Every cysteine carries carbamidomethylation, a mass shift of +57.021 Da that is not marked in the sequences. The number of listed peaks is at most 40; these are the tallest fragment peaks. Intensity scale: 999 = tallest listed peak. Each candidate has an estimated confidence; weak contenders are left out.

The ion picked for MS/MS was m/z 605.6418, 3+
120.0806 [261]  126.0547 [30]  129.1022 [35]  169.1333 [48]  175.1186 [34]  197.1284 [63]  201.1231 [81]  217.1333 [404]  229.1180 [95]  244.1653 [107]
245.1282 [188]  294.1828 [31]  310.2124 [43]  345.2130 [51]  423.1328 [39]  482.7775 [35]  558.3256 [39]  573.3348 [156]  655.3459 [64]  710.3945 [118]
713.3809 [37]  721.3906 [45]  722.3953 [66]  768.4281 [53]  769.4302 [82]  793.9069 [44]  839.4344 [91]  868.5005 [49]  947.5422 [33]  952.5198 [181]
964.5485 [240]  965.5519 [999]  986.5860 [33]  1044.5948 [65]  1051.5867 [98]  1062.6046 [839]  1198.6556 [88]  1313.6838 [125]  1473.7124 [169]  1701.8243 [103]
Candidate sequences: unassigned
Measured neutral mass: 1813.904 Da

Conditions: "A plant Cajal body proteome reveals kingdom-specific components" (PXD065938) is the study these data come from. Biological source: Nicotiana benthamiana. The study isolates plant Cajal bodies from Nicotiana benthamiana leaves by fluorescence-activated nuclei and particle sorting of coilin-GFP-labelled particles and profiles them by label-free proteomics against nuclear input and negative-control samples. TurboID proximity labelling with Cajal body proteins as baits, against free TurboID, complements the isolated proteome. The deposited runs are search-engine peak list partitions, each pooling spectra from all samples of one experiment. Digestion was done with trypsin. Fragment m/z values are singly charged equivalents where a charge could be assigned, and as recorded otherwise.